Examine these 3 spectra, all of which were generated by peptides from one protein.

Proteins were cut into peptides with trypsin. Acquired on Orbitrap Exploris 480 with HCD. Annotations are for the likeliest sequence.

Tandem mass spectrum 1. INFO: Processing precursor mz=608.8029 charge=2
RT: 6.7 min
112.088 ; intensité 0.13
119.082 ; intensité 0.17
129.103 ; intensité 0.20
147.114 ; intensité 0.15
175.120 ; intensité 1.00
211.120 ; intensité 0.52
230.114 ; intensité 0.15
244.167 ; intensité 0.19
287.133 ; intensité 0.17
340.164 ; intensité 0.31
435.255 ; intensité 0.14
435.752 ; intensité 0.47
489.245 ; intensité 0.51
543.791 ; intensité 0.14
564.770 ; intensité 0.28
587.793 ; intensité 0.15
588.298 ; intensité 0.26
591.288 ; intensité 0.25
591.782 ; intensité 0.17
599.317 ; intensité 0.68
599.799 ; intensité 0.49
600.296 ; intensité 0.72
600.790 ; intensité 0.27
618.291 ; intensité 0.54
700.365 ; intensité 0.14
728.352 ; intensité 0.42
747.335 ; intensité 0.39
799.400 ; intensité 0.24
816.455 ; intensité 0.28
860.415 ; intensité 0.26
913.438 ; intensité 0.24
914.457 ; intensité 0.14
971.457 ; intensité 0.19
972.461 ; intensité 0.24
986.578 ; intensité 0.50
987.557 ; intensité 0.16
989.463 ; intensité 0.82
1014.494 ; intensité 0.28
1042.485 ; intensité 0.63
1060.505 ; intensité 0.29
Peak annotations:
175.120: y1
989.463: y8
600.296: parent-H2O^2 isotope
599.317: b5
1042.485: b9
618.291: y5
211.120: b2-NH3
489.245: y4
599.799: parent-H2O^2
747.335: y6
340.164: b3-NH3
564.770: y9-NH3^2
1014.494: a9
860.415: y7
913.438: b8
799.400: b7
971.457: y8-H2O
287.133: y2-NH3
112.088: R-NH3 immonium
Assignment: ARELEEANER
Est. probability: 0.99
Other candidates: none

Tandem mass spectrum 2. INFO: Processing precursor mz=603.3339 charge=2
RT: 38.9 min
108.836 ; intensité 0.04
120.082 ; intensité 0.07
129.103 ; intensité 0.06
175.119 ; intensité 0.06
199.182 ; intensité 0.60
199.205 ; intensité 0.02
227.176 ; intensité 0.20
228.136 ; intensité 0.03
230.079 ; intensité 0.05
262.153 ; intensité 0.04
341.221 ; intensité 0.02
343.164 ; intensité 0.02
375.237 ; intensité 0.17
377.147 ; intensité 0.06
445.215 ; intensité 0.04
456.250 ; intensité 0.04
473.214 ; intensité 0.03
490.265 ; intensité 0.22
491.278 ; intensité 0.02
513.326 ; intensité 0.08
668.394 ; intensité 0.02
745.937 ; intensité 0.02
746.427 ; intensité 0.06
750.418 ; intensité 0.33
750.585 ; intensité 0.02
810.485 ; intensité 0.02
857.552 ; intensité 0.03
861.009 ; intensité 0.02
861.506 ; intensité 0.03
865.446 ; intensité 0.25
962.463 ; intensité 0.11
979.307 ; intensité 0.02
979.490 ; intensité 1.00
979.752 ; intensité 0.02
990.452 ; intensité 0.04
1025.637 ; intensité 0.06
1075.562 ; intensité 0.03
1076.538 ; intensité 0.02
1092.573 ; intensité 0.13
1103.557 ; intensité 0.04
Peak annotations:
979.490: y8
199.182: a2
750.418: y6
865.446: y7
490.265: y4
227.176: b2
375.237: y3
1092.573: y9
962.463: y8-NH3
120.082: F immonium
377.147: int(NDF)
175.119: y1
230.079: int(ND)
456.250: b4
262.153: y2
228.136: int(LN)
343.164: int(LND)
341.221: b3
Assignment: LLNDFLDLSR
Est. probability: 0.99
Other candidates: none

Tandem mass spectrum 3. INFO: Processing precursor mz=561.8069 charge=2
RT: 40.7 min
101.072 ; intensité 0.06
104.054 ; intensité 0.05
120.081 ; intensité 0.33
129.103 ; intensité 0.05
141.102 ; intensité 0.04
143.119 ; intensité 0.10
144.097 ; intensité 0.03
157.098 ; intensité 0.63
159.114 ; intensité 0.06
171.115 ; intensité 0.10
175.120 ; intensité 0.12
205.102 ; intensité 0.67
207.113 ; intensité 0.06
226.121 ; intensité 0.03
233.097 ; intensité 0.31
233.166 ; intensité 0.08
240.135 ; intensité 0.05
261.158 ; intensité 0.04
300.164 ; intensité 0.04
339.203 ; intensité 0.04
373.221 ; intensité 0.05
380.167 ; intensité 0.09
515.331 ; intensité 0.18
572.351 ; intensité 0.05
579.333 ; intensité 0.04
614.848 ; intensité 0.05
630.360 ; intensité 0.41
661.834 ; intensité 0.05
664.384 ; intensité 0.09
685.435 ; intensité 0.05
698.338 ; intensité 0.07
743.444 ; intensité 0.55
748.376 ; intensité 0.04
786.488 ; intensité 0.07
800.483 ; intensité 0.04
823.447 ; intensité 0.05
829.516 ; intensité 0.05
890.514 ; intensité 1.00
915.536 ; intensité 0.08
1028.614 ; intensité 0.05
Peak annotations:
890.514: y7
205.102: a2
743.444: y6
630.360: y5
120.081: F immonium
233.097: b2
515.331: y4
175.120: y1
380.167: b3
104.054: M immonium
Assignment: TMFLDNLLR
Est. probability: 0.99
Other candidates: none

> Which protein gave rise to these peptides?
histidine kinase (C3Y92_14170, A0A4P6HMN0, Solidesulfovibrio carbinolicus).

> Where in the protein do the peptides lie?
TMFLDNLLR (284-292), ARELEEANER (428-437), LLNDFLDLSR (512-521).

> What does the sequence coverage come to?
Residues covered: 29; residues in the protein: 820; coverage: 4%.